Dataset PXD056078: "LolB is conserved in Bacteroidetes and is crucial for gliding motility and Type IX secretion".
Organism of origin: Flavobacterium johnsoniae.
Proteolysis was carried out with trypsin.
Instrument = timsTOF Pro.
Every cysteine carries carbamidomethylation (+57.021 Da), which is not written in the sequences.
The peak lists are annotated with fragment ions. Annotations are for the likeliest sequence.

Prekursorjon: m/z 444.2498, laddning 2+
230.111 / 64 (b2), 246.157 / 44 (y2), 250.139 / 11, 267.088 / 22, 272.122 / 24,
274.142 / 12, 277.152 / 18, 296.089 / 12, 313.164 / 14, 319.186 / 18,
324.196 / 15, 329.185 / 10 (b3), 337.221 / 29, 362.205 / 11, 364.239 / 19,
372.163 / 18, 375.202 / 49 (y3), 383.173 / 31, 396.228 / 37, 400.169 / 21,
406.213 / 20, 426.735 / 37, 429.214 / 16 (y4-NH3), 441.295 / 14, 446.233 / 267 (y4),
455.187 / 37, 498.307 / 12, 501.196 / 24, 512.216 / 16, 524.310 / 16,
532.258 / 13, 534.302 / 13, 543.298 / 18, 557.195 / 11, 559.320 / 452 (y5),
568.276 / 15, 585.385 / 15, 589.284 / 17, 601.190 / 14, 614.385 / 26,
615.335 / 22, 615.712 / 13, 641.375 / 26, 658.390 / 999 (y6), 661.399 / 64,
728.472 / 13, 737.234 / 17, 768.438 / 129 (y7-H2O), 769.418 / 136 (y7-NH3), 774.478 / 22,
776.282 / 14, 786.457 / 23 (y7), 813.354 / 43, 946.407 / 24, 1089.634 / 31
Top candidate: TQVIAEAR (99%)
Calculated mass: 886.4872 Da
Intensity explained: 71%
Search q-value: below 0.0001
Protein's organism: Flavobacterium johnsoniae
Observed mass: 886.485 Da